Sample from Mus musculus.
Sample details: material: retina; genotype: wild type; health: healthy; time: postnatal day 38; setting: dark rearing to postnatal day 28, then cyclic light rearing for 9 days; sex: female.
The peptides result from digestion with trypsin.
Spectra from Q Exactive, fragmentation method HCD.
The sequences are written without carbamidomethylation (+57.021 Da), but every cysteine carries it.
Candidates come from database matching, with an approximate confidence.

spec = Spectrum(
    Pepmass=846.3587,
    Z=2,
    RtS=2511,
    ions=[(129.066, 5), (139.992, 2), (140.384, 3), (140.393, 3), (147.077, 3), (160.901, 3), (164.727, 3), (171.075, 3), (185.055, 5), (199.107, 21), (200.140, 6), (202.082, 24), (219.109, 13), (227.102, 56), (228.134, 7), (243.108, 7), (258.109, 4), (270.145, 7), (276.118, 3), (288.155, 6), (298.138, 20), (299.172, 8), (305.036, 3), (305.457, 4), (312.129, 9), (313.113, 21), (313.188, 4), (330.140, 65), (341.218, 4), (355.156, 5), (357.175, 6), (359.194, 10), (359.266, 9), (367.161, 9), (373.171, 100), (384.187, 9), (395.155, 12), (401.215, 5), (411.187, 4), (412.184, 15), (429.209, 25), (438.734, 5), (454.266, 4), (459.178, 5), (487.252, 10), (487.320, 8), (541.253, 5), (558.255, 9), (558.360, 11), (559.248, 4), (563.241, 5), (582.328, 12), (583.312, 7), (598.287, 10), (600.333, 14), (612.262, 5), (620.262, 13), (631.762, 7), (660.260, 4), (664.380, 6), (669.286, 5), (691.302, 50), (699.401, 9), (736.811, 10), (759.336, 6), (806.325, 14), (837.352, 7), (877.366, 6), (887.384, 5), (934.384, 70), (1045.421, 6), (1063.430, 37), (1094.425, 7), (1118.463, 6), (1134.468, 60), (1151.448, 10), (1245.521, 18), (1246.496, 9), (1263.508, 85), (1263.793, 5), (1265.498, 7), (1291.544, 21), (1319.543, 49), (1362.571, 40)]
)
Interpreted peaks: 129.07 [y2-18]; 147.08 [y2]; 185.06 [b2-17]; 199.11 [int PE-28]; 200.14 [int QV-28]; 202.08 [b2]; 227.10 [int PE]; 228.13 [int QV]; 243.11 [int NQ]; 258.11 [y3-18]; 276.12 [y3]; 298.14 [int APE]; 312.13 [b3-18]; 313.11 [b3-17]; 330.14 [b3]; 355.16 [y4-18]; 357.18 [int QVE]; 373.17 [y4]; 401.22 [a4]; 412.18 [b4-17]; 429.21 [b4]; 541.25 [y6]; 558.26 [b5]; 598.29 [y7]; 612.26 [b6-17]; 806.33 [y9]; 837.35 [precursor-18^2+]; 877.37 [y10]; 934.38 [y11]; 1045.42 [y12-18]; 1063.43 [y12]; 1094.43 [b11]; 1134.47 [y13]; 1151.45 [b12]; 1263.51 [y14]; 1291.54 [a14]; 1319.54 [b14]; 1362.57 [y15]
Putative IDs: {"SNQVEAEGADAGPAPEAG, carrying a sodium ion in place of a proton (+21.982 Da) at an undetermined site": "90%"}
Observed mass: 1690.703 Da